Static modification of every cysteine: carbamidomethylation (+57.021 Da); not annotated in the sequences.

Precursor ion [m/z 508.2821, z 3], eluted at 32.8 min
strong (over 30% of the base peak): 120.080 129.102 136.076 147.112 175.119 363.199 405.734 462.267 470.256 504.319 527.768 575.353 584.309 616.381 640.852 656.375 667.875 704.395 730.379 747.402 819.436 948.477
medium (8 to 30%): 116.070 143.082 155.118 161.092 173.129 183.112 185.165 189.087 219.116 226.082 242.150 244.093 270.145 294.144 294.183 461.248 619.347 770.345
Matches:
- STTRPLYELVTSR	90%
Theoretical neutral mass: 1521.8151 Da
Share of listed intensity explained: 41%
Stretches of unproven order: S1-T2, T3-L6, T11-S12
Labelled peaks: 136.08 = immonium Y, 161.09 = a2, 175.12 = y1, 189.09 = b2, 363.20 = y3, 462.27 = y4, 575.35 = y5, 656.38 = b6, 667.88 = y11++, 704.40 = y6, 819.44 = b7, 948.48 = b8

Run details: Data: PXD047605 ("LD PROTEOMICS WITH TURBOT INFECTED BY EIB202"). The biological material was derived from Scophthalmus maximus. The sample: material: liver lipid droplets; time: 48 hours post-injection; treatment: PBS injection (control). Digestion protease: trypsin. Note that the data were acquired on Q Exactive HF with HCD fragmentation.